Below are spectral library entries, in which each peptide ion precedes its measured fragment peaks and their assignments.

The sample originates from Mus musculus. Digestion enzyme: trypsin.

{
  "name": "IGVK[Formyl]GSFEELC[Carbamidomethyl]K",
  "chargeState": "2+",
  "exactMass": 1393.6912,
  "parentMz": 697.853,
  "mz_values": [101.071, 102.055, 110.072, 112.076, 117.103, 120.081, 129.102, 130.087, 133.043, 136.076, 143.118, 147.113, 155.118, 157.097, 159.092, 171.113, 174.124, 175.119, 199.107, 214.118, 216.098, 219.116, 225.158, 227.102, 255.143, 256.166, 270.180, 272.171, 287.208, 288.203, 301.150, 307.143, 313.187, 364.235, 420.228, 426.271, 488.243, 549.268, 554.265, 563.265, 601.328, 612.798, 663.302, 678.312, 688.853, 702.382, 761.406, 767.369, 773.416, 819.388, 825.379, 873.477, 874.489, 880.450, 902.454, 912.411, 951.418, 969.432, 975.482, 1084.576, 1118.556, 1125.523, 1224.590, 1281.613],
  "intensity_values": [120, 62, 183, 493, 104, 206, 526, 108, 77, 242, 85, 208, 59, 158, 60, 325, 70, 202, 57, 95, 96, 125, 79, 70, 52, 127, 140, 191, 108, 55, 65, 407, 186, 79, 229, 109, 94, 185, 54, 228, 51, 73, 53, 146, 50, 79, 57, 54, 97, 63, 167, 84, 85, 51, 54, 229, 76, 999, 54, 60, 62, 587, 89, 287],
  "label": ["", "immonium E", "", "", "", "immonium F", "y1-H2O", "y1-NH3", "immonium C(cam)", "", "a2", "y1", "", "int. GV", "", "b2", "", "", "", "int. K[Formyl]G", "", "", "", "", "", "int. VK[Formyl]", "b3", "", "", "", "int. K[Formyl]GS", "y2", "int. GVK[Formyl]", "", "y3", "b4", "b9++", "y4", "y9-H2O++", "y9++", "", "y10++", "", "y5", "prec-H2O++", "", "", "", "", "", "y6", "", "", "", "", "y7", "y8-H2O", "y8", "b9", "", "", "y9", "y10", "y11"]
}
Confidence: high, 90%